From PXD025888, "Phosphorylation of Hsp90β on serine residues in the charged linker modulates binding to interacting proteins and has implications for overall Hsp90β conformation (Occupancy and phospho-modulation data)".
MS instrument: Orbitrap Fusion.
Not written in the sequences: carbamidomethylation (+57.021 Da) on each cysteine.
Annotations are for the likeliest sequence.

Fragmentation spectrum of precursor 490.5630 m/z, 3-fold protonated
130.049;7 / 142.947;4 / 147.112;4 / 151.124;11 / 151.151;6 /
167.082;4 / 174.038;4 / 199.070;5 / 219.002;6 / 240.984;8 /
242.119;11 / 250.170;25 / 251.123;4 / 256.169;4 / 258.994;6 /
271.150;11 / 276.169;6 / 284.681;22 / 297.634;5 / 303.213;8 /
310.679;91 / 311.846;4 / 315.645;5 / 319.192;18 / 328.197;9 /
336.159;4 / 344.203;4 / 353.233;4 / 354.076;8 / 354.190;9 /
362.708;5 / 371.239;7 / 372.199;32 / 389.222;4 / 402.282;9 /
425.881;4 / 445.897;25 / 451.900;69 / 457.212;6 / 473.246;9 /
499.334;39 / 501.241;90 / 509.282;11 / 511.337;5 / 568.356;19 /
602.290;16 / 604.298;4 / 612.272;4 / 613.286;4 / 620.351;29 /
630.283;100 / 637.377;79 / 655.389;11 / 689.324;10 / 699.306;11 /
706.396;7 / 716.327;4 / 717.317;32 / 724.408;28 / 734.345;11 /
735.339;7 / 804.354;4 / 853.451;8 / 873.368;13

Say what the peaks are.
b5 at 630.283; b4 at 501.241; y4 at 499.334; b6 at 717.317; b3 at 372.199; y4^2 at 250.170; y5-H3PO4^2 at 284.681; y5-H3PO4 at 568.356; a5 at 602.290; b8-H3PO4 at 873.368; b4-H2O^2 at 242.119; b6-H2O at 699.306; y6-H3PO4 at 655.389; b2 at 271.150; a6 at 689.324; a4 at 473.246; b3-H2O at 354.190; y6-H3PO4^2 at 328.197; y3 at 402.282; y2 at 303.213; precursor^2 at 735.339; b5^2 at 315.645; a3 at 344.203; int PVR at 353.233; y1 at 147.112; b4^2 at 251.123; b5-H2O at 612.272; b7 at 804.354

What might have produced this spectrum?
  RNTEESSS[Phospho]PVRK - firm

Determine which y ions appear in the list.
y1, y2, y3 and y4.

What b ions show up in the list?
b2, b3, b4, b5, b6 and b7.

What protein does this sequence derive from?
Zinc finger CCCH domain-containing protein 13 (ZC3H13, Q5T200), residues 103 to 114.